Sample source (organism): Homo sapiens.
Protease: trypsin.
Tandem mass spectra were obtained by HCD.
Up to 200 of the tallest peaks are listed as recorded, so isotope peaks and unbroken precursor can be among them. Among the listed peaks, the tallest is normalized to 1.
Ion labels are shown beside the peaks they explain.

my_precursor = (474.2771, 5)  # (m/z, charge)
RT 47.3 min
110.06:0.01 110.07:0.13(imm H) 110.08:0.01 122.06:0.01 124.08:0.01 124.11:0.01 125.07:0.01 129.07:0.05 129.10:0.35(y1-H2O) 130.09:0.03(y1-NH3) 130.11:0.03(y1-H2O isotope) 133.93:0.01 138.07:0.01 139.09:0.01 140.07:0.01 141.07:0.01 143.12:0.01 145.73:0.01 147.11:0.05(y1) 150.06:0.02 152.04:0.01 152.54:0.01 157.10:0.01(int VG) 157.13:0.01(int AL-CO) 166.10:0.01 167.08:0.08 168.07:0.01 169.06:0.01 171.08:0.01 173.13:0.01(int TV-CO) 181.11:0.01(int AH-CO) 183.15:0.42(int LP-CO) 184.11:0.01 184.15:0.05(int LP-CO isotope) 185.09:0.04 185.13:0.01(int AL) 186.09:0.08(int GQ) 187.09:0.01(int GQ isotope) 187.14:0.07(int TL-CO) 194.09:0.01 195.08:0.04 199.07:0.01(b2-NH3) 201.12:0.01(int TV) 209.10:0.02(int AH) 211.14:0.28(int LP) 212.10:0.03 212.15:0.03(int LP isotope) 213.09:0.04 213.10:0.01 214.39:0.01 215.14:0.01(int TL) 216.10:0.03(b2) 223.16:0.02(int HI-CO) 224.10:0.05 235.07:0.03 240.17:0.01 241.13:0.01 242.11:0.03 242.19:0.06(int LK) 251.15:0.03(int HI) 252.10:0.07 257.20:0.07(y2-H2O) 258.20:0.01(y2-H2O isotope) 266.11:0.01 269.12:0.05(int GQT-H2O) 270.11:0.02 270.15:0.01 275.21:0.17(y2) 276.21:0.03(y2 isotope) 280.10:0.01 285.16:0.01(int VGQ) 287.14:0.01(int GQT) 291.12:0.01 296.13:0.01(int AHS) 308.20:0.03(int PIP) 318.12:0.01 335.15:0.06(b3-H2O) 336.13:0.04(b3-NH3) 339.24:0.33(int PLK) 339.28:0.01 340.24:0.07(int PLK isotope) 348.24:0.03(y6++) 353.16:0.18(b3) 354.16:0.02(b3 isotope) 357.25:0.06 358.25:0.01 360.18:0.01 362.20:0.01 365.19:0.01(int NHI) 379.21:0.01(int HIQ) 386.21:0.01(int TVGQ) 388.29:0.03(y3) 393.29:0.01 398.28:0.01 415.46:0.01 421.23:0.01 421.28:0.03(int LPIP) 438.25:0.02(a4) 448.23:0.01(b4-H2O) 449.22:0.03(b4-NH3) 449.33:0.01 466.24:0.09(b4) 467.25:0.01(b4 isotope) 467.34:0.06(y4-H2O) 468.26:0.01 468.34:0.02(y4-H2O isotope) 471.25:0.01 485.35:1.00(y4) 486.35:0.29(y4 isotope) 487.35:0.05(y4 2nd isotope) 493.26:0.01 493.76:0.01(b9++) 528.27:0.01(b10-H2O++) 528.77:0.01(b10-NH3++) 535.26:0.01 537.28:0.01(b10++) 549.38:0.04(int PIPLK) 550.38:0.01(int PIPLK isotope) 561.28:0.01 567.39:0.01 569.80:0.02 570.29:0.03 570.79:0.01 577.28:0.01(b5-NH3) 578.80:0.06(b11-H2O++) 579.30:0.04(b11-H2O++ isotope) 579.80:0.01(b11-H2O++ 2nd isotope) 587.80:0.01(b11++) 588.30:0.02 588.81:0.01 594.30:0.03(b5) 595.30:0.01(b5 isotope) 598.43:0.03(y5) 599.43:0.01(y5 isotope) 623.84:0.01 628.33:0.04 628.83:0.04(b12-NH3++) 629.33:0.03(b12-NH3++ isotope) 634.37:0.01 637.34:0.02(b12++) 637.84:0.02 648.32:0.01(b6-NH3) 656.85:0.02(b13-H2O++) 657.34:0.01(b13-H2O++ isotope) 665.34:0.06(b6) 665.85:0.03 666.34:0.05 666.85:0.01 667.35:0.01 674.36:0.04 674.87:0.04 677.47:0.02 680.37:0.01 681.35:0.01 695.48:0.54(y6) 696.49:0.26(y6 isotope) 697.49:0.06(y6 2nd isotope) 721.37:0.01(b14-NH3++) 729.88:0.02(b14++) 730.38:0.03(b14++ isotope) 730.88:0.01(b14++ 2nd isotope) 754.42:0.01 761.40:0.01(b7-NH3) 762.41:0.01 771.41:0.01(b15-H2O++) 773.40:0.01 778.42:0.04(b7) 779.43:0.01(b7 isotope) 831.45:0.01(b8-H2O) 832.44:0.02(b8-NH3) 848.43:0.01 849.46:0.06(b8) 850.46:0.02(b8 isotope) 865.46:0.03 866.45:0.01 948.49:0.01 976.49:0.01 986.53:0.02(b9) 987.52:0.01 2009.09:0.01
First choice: TNHIQALAHSTVGQTLPIPLKK - 99%
PTMs: none
Formula: C106H179N31O30
Monoisotopic mass: 2366.3434 Da
Precursor error: +2.4 ppm
Bonds covered: 18 of 21
Species: Homo sapiens
Neutral mass: 2366.349 Da
Stretches of unproven order: T1-N2, G13-Q14, T15-L16